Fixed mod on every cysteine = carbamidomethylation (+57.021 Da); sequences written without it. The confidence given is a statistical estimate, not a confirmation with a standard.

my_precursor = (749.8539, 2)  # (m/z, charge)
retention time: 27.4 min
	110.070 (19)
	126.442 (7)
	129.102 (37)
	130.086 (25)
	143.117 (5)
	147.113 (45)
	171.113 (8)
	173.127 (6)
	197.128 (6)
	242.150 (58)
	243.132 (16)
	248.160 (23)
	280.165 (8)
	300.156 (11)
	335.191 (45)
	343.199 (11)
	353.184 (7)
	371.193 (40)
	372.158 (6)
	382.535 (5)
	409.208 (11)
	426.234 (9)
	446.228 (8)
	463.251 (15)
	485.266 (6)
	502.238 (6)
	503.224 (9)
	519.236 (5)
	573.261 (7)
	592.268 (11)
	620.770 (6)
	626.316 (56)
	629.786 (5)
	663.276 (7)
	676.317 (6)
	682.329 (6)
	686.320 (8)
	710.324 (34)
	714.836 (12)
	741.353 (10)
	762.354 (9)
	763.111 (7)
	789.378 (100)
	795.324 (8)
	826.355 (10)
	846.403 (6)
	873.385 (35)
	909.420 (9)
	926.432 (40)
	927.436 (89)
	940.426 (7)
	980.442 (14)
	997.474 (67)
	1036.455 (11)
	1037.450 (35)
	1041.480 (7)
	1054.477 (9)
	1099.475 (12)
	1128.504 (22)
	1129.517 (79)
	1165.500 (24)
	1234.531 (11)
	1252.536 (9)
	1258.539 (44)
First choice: AGLEMAHYYQSTK (0.99)
Mods: none; Monoisotopic mass: 1497.6922 Da; Error: +0.7 ppm; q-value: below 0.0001; Species: Sordaria macrospora; Residues the ladder does not order: A1-L3
Assignments: 147.11 = y1 | 248.16 = y2 | 335.19 = y3 | 463.25 = y4 | 626.32 = y5 | 789.38 = y6 | 926.43 = y7 | 997.47 = y8 | 1128.50 = y9 | 242.15 = b3 | 371.19 = b4 | 502.24 = b5 | 710.32 = b7 | 873.39 = b8 | 1036.46 = b9 | 129.10 = y1-18 | 130.09 = y1-17 | 446.23 = y4-17 | 909.42 = y7-17 | 980.44 = y8-17 | 620.77 = y10-17^2 | 353.18 = b4-18 | 1234.53 = b11-17 | 343.20 = a4 | 682.33 = a7 | 143.12 = int. GL-28 | 171.11 = int. GL | 243.13 = int. LE | 300.16 = int. GLE | 110.07 = immonium H

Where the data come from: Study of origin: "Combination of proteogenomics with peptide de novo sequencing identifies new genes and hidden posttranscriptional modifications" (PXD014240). The sample originates from Sordaria macrospora. Mycelium ground in liquid nitrogen, buffer extraction, ethanol precipitation, trypsin or GluC digestion; fractionated peptides on Ultimate 3000 nanoLC with Q Exactive HF, or unfractionated on Orbitrap Fusion Lumos for label-free quantification and PRM; PEAKS searches. The digest was prepared with trypsin.